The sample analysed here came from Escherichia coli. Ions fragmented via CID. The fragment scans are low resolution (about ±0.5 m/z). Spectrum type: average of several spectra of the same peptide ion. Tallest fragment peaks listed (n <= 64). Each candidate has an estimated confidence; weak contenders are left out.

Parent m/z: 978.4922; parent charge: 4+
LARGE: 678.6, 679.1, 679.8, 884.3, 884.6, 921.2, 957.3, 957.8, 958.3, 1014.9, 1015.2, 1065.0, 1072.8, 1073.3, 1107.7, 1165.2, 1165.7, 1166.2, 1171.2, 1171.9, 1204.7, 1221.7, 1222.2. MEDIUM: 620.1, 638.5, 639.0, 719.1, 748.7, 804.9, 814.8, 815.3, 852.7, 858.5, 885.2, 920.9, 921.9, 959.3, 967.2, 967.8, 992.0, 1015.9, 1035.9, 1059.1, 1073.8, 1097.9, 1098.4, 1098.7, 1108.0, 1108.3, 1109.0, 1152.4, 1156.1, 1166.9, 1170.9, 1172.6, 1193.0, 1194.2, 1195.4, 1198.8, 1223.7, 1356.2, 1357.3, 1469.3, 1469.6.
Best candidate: Q(pyro)GQWHVSDASNYLLNADDPAHIALRPSATSLAQVPGK [0.99]
Elemental formula: C172H264N50O55; Calculated monoisotopic mass: 3909.9398 Da; Source protein: D-alanine--D-alanine ligase A (ddlA, P0A6J8); Location: 46-82; Stretches of unproven order: Q1-H5, S7-D8, A9-Y12, P19-H21, A23-K37
Fragment ions: 748.7 = y15²⁺ | 804.9 = y16²⁺ | 957.8 = y19²⁺ | 639.0 = y19³⁺ | 1014.9 = y20²⁺ | 1072.8 = y21²⁺ | 1108.3 = y22²⁺ | 1165.2 = y23²⁺ | 1221.7 = y24²⁺ | 852.7 = y25³⁺ | 1065.0 = y31³⁺ | 620.1 = b5 | 921.2 = b8 | 679.1 = b12²⁺ | 1469.6 = b13 | 884.6 = b16²⁺ | 1152.4 = b21²⁺